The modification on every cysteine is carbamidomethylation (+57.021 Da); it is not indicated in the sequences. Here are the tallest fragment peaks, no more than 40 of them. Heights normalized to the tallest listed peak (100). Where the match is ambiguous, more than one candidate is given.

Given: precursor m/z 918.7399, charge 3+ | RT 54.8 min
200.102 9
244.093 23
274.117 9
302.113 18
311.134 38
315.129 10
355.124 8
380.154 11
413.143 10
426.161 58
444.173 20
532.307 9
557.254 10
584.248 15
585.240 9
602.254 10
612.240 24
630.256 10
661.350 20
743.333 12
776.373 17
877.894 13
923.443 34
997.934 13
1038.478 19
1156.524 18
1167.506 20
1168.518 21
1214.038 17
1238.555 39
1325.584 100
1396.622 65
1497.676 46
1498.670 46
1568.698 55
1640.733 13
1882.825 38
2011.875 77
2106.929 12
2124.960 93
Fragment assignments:
  200.102 internal-AQ
  244.093 internal-QD
  274.117 internal-DW-28
  302.113 internal-DW
  311.134 b3-18
  315.129 internal-AQD
  426.161 b4-18
  444.173 b4
  532.307 y4
  602.254 a5
  612.240 b5-18
  630.256 b5
  661.350 y5
  743.333 b6
  776.373 y6
  923.443 y7
  997.934 y18-17^2
  1038.478 y8
  1167.506 y9
  1168.518 y9 isotope
  1238.555 y10
  1325.584 y11
  1396.622 y12
  1497.676 y13
  1498.670 y13 isotope
  1568.698 y14
  1882.825 y17
  2011.875 y18
  2106.929 y19-18
  2124.960 y19
First choice: EAQDWLEENAATASAEDFDEQKEK
ID confidence: confident
Formula: C116H172N30O48; Explained intensity: 88%; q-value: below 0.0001; Source protein: Endoplasmic reticulum chaperone BiP (SMACR_06157, A0A8S8ZYZ2); Location: 610-633; Precursor neutral mass: 2753.198 Da; Residues the ladder does not order: E1-D4, E8-A10, Q21-K24

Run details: The sample under study is from Sordaria macrospora. Experimental condition: strain: R19027 (wild type); genotype: wild type; genome: PRJNA391581; material: mycelium; time: 7 days; medium: BMM liquid medium; method: trypsin digestion, pH 8. Protease for the digest: trypsin.